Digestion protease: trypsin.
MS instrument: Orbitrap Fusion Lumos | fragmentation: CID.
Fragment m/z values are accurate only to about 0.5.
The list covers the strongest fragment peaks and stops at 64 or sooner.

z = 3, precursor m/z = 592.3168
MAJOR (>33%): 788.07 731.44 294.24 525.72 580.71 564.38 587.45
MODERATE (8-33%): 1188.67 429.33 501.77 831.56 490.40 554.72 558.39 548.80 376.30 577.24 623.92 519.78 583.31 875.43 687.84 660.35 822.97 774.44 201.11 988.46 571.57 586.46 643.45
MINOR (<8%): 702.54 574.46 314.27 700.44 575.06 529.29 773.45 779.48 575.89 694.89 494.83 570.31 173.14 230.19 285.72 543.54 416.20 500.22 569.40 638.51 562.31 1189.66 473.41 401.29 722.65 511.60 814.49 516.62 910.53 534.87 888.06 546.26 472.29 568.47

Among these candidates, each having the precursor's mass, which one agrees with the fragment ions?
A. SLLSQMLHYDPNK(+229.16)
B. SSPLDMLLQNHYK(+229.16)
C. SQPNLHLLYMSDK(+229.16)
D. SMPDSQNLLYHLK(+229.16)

A - SLLSQMLHYDPNK(+229.16).

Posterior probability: 99%
Assignments: 376.30: y1, 490.40: y2, 587.45: y3, 294.24: y3(2+), 702.54: y4, 501.77: y6(2+), 558.39: y7(2+), 623.92: y8(2+), 687.84: y9(2+), 731.44: y10(2+), 788.07: y11(2+), 525.72: y11(3+), 201.11: b2, 314.27: b3, 401.29: b4, 529.29: b5, 660.35: b6, 773.45: b7, 910.53: b8, 1188.67: b10, 643.45: b11(2+), 700.44: b12(2+), 472.29: y2-H2O, 473.41: y2-NH3, 569.40: y3-H2O, 570.31: y3-NH3, 173.14: a2, 1189.66: b10 13C